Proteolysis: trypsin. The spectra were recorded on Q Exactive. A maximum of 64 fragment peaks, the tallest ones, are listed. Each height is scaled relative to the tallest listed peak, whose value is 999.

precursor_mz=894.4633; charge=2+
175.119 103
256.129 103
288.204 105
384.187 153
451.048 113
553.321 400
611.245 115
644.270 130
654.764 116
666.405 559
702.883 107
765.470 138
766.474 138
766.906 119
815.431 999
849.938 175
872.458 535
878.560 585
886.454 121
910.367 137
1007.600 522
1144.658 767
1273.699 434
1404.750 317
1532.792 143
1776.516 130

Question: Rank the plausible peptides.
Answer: (cam)-TPGAMEHELVLHQLR (prob. 85%); alternatively something unlisted (prob. 15%)

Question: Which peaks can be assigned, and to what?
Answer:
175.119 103 y1
256.129 103 b2
288.204 105 y2
384.187 153 b4
451.048 113 none
553.321 400 y4
611.245 115 none
644.270 130 b6
654.764 116 none
666.405 559 y5
702.883 107 none
765.470 138 y6
766.474 138 none
766.906 119 y13++
815.431 999 y14++
849.938 175 none
872.458 535 none
878.560 585 y7
886.454 121 none
910.367 137 b8
1007.600 522 y8
1144.658 767 y9
1273.699 434 y10
1404.750 317 y11
1532.792 143 y13
1776.516 130 none

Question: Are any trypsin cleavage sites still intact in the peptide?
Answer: Count: 0.